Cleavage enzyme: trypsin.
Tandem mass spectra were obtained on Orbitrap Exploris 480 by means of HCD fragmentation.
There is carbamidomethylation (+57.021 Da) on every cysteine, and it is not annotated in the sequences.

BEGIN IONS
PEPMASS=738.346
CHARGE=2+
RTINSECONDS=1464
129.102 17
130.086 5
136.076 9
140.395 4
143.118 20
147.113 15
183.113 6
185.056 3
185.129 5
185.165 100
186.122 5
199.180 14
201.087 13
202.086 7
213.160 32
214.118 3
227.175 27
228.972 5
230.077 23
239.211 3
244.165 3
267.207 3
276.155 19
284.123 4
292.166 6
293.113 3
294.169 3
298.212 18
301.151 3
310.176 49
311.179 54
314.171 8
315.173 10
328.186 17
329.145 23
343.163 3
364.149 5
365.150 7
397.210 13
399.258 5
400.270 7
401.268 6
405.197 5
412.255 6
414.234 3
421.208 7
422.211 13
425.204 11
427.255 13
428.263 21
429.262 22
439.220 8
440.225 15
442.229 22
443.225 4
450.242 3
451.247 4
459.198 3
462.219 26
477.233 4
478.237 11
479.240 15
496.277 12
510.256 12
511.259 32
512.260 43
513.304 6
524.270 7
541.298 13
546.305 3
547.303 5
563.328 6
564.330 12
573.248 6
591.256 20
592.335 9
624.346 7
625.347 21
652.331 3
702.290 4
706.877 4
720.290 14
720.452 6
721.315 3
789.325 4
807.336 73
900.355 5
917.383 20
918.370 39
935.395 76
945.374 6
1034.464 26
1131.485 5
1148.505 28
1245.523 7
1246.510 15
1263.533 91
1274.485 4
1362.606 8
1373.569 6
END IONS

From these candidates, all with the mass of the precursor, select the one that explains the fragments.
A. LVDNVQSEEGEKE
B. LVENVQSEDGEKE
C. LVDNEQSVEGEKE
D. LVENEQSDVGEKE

Best fit: A

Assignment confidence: 99%
Peak labels: y2 at 276.155; y3 at 405.197; y4 at 462.219; y5 at 591.256; y7 at 807.336; y8 at 935.395; y9 at 1034.464; y10 at 1148.505; y11 at 1263.533; y12 at 1362.606; b2 at 213.160; b3 at 328.186; b4 at 442.229; b5 at 541.298; y5-18 at 573.248; y6-18 at 702.290; y7-18 at 789.325; y8-18 at 917.383; y8-17 at 918.370; y8-18^2+ at 459.198; y10-17 at 1131.485; y11-18 at 1245.523; y11-17 at 1246.510; b3-18 at 310.176; b4-17 at 425.204; b5-17 at 524.270; b6-17 at 652.331; a2 at 185.165; a4 at 414.234; a5 at 513.304; NV-28 internal at 186.122; NV internal at 214.118; DN internal at 230.077; VDN internal at 329.145